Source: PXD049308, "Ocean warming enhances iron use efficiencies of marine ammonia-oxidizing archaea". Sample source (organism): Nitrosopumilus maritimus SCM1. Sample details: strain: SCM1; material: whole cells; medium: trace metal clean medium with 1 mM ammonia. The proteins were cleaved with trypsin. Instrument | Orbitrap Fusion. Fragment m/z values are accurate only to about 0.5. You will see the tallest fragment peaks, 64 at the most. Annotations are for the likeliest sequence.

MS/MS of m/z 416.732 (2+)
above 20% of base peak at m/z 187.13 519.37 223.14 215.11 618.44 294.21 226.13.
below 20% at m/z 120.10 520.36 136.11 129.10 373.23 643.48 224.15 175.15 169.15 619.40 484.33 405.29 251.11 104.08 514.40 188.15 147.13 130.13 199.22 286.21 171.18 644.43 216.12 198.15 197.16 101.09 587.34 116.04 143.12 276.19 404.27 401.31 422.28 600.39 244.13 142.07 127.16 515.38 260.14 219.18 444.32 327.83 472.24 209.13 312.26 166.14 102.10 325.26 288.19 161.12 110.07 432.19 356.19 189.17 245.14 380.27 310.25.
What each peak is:
| m/z | ion |
|---|---|
| 147.13 | y1 |
| 294.21 | y2 |
| 422.28 | y3 |
| 519.37 | y4 |
| 618.44 | y5 |
| 215.11 | b2 |
| 129.10 | y1-18 |
| 276.19 | y2-18 |
| 404.27 | y3-18 |
| 405.29 | y3-17 |
| 197.16 | b2-18 |
| 187.13 | a2 |
| 286.21 | a3 |
| 120.10 | Imm-F |
| 520.36 | y4 M+1 |
| 619.40 | y5 M+1 |
Candidates, best first:
#1 DVVPQFK (confident, 99%)
Monoisotopic mass: 831.4491 Da | Backbone bonds with an ion: 5 of 6 | Protein's organism: Nitrosopumilus maritimus | Precursor neutral mass: 831.449 Da | Stretches of unproven order: D1-V2